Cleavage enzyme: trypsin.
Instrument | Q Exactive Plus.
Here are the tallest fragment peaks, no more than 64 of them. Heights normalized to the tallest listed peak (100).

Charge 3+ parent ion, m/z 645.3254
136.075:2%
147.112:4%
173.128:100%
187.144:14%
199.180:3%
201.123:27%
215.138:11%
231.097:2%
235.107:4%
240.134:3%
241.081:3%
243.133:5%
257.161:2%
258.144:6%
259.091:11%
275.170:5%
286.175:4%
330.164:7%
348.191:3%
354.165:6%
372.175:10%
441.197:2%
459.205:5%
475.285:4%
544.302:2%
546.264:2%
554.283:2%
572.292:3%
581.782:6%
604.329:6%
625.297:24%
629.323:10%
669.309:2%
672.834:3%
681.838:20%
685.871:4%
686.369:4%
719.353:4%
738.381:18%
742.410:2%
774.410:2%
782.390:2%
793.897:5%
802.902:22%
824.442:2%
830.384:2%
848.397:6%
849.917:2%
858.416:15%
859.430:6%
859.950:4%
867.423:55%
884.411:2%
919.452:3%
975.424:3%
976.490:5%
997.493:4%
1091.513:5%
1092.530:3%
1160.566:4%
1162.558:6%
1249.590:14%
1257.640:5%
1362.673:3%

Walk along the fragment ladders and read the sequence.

Neutral precursor mass: 1932.954 Da, from m/z 645.3254 at charge 3+.

y series | from C-terminus | start H2O + H+ (19.018):
y1 147.112: +128.094 = K
y2 275.170: +128.058 = Q
y4 475.285: +200.115 = a gap, perhaps L/I + S, or T + V
y5 604.329: +129.044 = E
y6 719.353: +115.024 = D
y7 848.397: +129.044 = E
y8 976.490: +128.093 = K
y9 1091.513: +115.023 = D
y10 1162.558: +71.045 = A
y11 1249.590: +87.032 = S
y12 1362.673: +113.083 = L/I
From the final y ion to the whole peptide (MH+): 571.29 = unidentified residues

b series read N-terminus first; origin at a proton (1.007):
b2 201.123: +200.116 = a gap, perhaps L/I + S, or T + V
b3 330.164: +129.041 = E
b4 459.205: +129.041 = E
b5 572.292: +113.087 = L/I

Sequence with mass gaps: [200.116]EELLSADKEDE[200.115]QK. L is written for L/I.

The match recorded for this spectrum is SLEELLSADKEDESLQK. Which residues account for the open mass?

200.116 Da is SL, whose residues add up to 200.116.
200.115 Da is SL, whose residues add up to 200.116.
Calculated mass 1932.953 Da; observed 1932.954 Da.

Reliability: 99%
Peak annotations: 147.112 -> y1 | 173.128 -> a2 | 201.123 -> b2 | 215.138 -> internal LE-CO | 231.097 -> internal EE-CO | 241.081 -> internal EE-H2O | 243.133 -> internal LE | 257.161 -> y2-H2O | 258.144 -> y2-NH3 | 259.091 -> internal EE | 275.170 -> y2 | 330.164 -> b3 | 354.165 -> internal LEE-H2O | 372.175 -> internal LEE | 441.197 -> b4-H2O | 459.205 -> b4 | 475.285 -> y4 | 546.264 -> y9^2 | 554.283 -> b5-H2O | 572.292 -> b5 | 581.782 -> y10^2 | 604.329 -> y5 | 625.297 -> y11^2 | 672.834 -> y12-H2O^2 | 681.838 -> y12^2 | 719.353 -> y6 | 738.381 -> y13^2 | 793.897 -> y14-H2O^2 | 802.902 -> y14^2 | 830.384 -> y7-H2O | 848.397 -> y7 | 858.416 -> y15-H2O^2 | 867.423 -> y15^2 | 976.490 -> y8 | 1091.513 -> y9 | 1162.558 -> y10 | 1249.590 -> y11 | 1362.673 -> y12